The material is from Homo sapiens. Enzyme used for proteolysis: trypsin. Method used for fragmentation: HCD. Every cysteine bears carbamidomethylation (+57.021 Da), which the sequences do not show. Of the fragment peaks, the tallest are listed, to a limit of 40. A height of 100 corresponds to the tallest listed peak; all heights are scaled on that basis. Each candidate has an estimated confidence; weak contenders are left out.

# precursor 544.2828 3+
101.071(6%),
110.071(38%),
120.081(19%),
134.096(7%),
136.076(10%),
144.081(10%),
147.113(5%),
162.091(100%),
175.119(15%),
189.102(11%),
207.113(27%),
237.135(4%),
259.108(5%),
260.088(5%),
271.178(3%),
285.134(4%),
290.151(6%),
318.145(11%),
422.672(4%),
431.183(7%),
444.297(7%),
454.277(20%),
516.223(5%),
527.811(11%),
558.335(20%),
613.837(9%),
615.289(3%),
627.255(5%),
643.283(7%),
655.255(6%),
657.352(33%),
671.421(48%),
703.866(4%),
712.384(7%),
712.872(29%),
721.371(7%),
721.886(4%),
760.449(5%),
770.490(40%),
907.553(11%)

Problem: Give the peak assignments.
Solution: 162.091 a_1+, 671.421 y_6+, 770.490 y_7+, 110.071 H immonium, 657.352 y_12++, 712.872 y_13-NH3++, 454.277 y_8++, 558.335 y_5+, 120.081 F immonium, 175.119 y_1+, 907.553 y_8+, 318.145 b_2+, 527.811 y_9++, 613.837 y_11++, 431.183 b_7++, 444.297 y_4+, 290.151 a_2+, 101.071 Q immonium, 260.088 internal-SGD, 237.135 internal-HV, 285.134 internal-FH, 271.178 y_2-NH3+

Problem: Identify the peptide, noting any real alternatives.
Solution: [+42.0106]-FQSGDFHVINGVLR
Assignment confidence: 99%

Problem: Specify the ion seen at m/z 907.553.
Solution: The m/z 907.553 peak is y_8+, meaning the last 8 residues (HVINGVLR), charge 1+.

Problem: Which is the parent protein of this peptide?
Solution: Exportin-2 (CSE1L, P55060), residues 138 to 151.